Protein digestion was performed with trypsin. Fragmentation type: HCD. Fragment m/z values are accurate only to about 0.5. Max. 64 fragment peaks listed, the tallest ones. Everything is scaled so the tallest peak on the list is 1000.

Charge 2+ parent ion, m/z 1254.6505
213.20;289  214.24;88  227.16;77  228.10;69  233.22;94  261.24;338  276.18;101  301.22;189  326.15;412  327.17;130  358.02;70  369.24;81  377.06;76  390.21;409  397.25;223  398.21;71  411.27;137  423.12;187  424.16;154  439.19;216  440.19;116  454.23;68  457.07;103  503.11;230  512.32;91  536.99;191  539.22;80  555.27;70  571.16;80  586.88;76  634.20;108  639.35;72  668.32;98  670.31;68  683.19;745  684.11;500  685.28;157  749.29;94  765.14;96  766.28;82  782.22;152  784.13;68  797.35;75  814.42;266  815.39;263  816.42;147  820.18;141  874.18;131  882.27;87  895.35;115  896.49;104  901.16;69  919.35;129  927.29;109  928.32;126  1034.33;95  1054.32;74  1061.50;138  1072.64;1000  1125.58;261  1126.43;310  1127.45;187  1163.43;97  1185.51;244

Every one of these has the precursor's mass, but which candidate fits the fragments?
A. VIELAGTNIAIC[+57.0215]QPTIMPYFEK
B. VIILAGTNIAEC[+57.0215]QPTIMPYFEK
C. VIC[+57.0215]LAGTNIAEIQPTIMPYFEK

VIILAGTNIAEC[+57.0215]QPTIMPYFEK (B). Matched b and y ions per candidate: 8 for A, 12 for B and 9 for C.

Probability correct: 0.99
Assignments: 213.20: b2, 276.18: y2, 326.15: b3, 411.27: a4, 423.12: y3, 439.19: b4, 539.22: a6, 668.32: b7, 683.19: y5, 782.22: b8, 797.35: y6-NH3, 814.42: y6, 895.35: b9, 927.29: y7, 1125.58: y9